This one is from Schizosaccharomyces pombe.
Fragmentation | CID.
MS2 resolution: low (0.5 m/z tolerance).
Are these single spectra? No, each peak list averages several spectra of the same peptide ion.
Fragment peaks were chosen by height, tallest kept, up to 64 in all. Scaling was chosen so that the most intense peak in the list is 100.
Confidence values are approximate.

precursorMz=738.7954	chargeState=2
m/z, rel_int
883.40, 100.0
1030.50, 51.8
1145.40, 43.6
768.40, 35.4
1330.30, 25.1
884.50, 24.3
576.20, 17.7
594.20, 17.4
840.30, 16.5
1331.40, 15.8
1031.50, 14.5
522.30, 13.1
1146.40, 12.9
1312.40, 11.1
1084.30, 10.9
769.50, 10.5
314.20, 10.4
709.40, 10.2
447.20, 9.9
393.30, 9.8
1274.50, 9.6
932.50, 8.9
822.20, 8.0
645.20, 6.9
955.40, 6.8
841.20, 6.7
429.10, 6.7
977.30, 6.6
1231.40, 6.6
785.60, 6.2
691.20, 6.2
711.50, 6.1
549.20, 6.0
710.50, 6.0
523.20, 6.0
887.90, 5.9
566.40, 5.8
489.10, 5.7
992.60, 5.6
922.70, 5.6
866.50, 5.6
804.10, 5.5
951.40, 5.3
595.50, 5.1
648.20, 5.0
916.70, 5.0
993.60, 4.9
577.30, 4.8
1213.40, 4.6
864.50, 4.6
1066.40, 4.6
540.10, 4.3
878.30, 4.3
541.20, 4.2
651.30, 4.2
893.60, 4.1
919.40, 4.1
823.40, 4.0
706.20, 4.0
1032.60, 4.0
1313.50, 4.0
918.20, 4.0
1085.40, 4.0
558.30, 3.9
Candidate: DSEDFDMDEFVK 99%
Modifications: none
Elemental formula: C63H89N13O26S
Calculated mass: 1475.5762 Da
Matched intensity: 72%
Cleavages seen: 9 of 11
Protein's organism: Schizosaccharomyces pombe
Residues the ladder does not order: D1-S2, V11-K12
Peaks accounted for: {"y3": 393.30, "y4": 522.30, "y6": 768.40, "y7": 883.40, "y8": 1030.50, "y9": 1145.40, "y10": 1274.50, "b4": 447.20, "b5": 594.20, "b6": 709.40, "b7": 840.30, "b8": 955.40, "b9": 1084.30, "b10": 1231.40, "b3-H2O": 314.20, "b4-H2O": 429.10, "b5-H2O": 576.20, "b6-H2O": 691.20, "b7-H2O": 822.20, "b9-H2O": 1066.40, "b10-H2O": 1213.40, "b11-H2O": 1312.40, "y4 M+1": 523.20, "b5-H2O M+1": 577.30, "b6 M+1": 710.50, "y6 M+1": 769.50, "b7 M+1": 841.20, "y7 M+1": 884.50, "y8 M+1": 1031.50, "b9 M+1": 1085.40, "y9 M+1": 1146.40, "b11-H2O M+1": 1313.50}